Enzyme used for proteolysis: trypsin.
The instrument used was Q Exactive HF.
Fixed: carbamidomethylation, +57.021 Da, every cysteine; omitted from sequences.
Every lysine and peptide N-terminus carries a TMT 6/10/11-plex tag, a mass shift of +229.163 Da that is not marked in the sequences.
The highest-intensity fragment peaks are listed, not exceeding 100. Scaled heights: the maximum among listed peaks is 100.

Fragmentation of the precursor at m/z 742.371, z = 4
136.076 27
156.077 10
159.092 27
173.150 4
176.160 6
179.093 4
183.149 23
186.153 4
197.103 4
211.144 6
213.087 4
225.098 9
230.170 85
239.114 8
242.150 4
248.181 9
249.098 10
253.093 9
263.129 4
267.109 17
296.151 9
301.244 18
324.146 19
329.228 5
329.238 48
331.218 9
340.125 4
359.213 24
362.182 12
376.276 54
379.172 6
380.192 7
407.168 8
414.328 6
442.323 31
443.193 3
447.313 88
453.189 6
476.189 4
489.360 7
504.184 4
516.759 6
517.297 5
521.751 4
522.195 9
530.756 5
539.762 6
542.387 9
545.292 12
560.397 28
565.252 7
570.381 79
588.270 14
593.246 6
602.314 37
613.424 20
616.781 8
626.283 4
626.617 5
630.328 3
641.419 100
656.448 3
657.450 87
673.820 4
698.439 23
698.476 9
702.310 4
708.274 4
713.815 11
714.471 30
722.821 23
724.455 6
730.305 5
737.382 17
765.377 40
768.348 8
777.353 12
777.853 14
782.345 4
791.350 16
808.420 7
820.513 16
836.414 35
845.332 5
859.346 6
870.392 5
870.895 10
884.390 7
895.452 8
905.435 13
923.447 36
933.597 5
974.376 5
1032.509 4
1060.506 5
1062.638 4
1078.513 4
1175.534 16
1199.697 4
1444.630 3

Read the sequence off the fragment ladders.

The precursor, m/z 742.371 with charge state 4+, has neutral mass 2965.455 Da.

Take water plus a proton (19.018) as the start and read the y series from the C-terminus:
y1 376.276: +357.258 = K(+229.16)
y2 447.313: +71.037 = A
y3 560.397: +113.084 = L/I
y4 657.450: +97.053 = P
y5 820.513: +163.063 = Y
y6 933.597: +113.084 = L/I
y7 1062.638: +129.041 = E
y8 1199.697: +137.059 = H
Whole peptide (MH+) minus the last y ion: 1766.77 = residues left unassigned

Take a proton (1.007) as the start and read the b series from the N-terminus:
b1 359.213: +358.206 = E with the terminal +229.16
b2 545.292: +186.079 = W
b3 602.314: +57.022 = G
b4 765.377: +163.063 = Y
b5 836.414: +71.037 = A
b6 923.447: +87.033 = S
b7 1060.506: +137.059 = H
b8 1175.534: +115.028 = a gap consistent with D
b ion 1444.630: +269.096 = residues left unassigned

From b 1444.630, y 1199.697 and the neutral mass: 323.14 = a gap (could be H + W, in either order)

Partial sequence: EWGYASH{115.028}{269.096}{323.14}HELYPLAK. Mass does not tell L from I, so L stands for either.

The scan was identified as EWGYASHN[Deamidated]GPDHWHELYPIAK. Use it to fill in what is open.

Gap 115.028 -> N[Deamidated] (115.027)
Gap 269.096 -> GPD (269.101)
Gap 323.14 -> HW (323.138)
Whole peptide: calculated 2965.455 Da, measured 2965.455.

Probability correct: 0.99
Assigned peaks: 136.08 Imm-Y, 159.09 Imm-W, 183.15 int(PI-CO), 197.10 int(SH-CO), 211.14 int(PI), 213.09 int(PD), 225.10 int(SH), 230.17 tag ion, 239.11 int(HE-CO), 249.10 int(HE-H2O), 253.09 int(HN[Deamidated]), 267.11 int(HE), 296.15 int(HW-CO), 324.15 int(HW), 329.23 y4(2+), 331.22 a1, 340.13 int(SHN[Deamidated]), 359.21 b1, 362.18 int(HEL-H2O), 376.28 y1, 380.19 int(HEL), 407.17 int(HN[Deamidated]GP), 447.31 y2, 453.19 int(WHE), 517.30 a2, 521.75 b7-H2O(2+), 530.76 b7(2+), 542.39 y3-H2O, 545.29 b2, 560.40 y3, 588.27 b8(2+), 602.31 b3, 616.78 b9(2+), 657.45 y4, 713.82 b11-H2O(2+), 722.82 b11(2+), 737.38 a4, 765.38 b4, 782.35 b12-H2O(2+), 791.35 b12(2+), 808.42 a5, 820.51 y5, 836.41 b5, 884.39 b13(2+), 895.45 a6, 905.44 b6-H2O, 923.45 b6, 933.60 y6, 1032.51 a7, 1060.51 b7, 1062.64 y7, 1175.53 b8, 1199.70 y8, 1444.63 b11